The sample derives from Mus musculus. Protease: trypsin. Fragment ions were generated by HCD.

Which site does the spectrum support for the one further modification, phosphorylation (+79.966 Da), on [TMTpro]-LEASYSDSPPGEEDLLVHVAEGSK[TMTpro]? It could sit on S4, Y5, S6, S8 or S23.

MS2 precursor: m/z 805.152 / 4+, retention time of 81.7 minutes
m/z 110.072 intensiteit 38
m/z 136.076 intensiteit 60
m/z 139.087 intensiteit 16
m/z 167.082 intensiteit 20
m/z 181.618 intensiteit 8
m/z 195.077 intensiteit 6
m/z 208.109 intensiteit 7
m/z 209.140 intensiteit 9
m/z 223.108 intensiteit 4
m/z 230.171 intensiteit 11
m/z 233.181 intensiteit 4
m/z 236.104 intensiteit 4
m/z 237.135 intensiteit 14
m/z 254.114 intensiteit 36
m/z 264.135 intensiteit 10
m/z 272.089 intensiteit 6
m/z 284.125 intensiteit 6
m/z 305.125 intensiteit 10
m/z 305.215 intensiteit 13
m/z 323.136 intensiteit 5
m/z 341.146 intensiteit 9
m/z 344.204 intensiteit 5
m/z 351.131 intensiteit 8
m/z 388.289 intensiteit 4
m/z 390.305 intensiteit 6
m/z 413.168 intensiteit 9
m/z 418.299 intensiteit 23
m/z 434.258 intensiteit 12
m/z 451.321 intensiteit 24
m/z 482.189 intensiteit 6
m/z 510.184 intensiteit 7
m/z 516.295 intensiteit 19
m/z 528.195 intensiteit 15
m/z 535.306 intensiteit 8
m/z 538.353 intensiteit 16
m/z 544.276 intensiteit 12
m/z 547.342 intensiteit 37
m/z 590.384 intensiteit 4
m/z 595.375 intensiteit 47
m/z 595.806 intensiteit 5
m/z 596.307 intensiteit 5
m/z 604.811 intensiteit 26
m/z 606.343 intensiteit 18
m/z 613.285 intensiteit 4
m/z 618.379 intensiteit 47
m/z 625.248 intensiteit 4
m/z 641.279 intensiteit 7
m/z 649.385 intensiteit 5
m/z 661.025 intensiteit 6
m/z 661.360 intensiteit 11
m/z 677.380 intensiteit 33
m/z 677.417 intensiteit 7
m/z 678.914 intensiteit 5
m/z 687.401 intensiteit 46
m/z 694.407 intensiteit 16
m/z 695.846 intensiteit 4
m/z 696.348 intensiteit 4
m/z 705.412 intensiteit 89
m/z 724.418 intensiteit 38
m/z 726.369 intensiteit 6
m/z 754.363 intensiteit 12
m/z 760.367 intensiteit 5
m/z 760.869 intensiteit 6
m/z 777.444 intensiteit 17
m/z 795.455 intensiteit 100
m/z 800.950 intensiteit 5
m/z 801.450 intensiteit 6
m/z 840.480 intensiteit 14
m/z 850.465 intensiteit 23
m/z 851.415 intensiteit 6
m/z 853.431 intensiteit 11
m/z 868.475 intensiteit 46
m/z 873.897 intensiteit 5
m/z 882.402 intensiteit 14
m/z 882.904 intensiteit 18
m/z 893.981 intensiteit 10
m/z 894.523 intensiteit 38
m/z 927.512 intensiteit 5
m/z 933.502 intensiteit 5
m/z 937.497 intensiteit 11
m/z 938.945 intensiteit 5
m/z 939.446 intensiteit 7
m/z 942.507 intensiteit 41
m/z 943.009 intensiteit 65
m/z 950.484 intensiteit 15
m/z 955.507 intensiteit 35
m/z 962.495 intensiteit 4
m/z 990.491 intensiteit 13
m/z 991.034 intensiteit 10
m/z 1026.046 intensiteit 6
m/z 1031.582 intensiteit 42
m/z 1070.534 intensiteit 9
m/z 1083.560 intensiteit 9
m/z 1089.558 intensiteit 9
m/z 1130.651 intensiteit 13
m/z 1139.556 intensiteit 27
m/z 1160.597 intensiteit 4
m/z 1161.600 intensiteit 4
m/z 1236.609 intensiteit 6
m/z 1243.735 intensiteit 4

With the modification on S8 there is a fit to b6+ at 955.507 and b7+ at 1070.534; with it on S6 there is not. Agreement with b5+ at 868.475, b6+ at 955.507 and b7+ at 1070.534 is found for S8 but not for Y5. Supporting ion data: b4+ at 705.412, b5+ at 868.475 and b6+ at 955.507. Fit: S8, not S4. The modification sits at S8, so the peptide is [TMTpro]-LEASYSDS[Phospho]PPGEEDLLVHVAEGSK[TMTpro].

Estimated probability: 99%
Peak assignments: 795.455 y5+, 705.412 b4+, 943.009 y15++ isotope, 136.076 Imm-Y, 618.379 b3+, 595.375 y3+, 868.475 b5+, 687.401 b4-H2O+, 1031.582 y7+, 942.507 y15++, 724.418 y4+, 110.072 Imm-H, 894.523 y6+, 547.342 b2+, 955.507 b6+, 1139.556 b8-H3PO4+, 451.321 y1+, 418.299 b1+, 850.465 b5-H2O+, 516.295 y7++, 777.444 y5-H2O+, 538.353 y2+, 528.195 int(PGEED), 237.135 int(VH), 840.480 a5+, 1130.651 y8+, 305.215 cleaved tag, 937.497 b6-H2O+, 661.360 y16+++ isotope, 893.981 y14++, 991.034 y16++, 209.140 int(VH-CO), 413.168 int(PGEE), 1070.534 b7+, 677.417 a4+, 641.279 int(PGEEDL), 390.305 a1+, 661.025 y16+++, 284.125 int(PGE), 1236.609 b9-H3PO4+, 801.450 y12++ isotope, 927.512 a6+, 933.502 y15-H2O++, 800.950 y12++, 678.914 y10++, 1243.735 y9+, 625.248 int(PPGEED), 590.384 a3+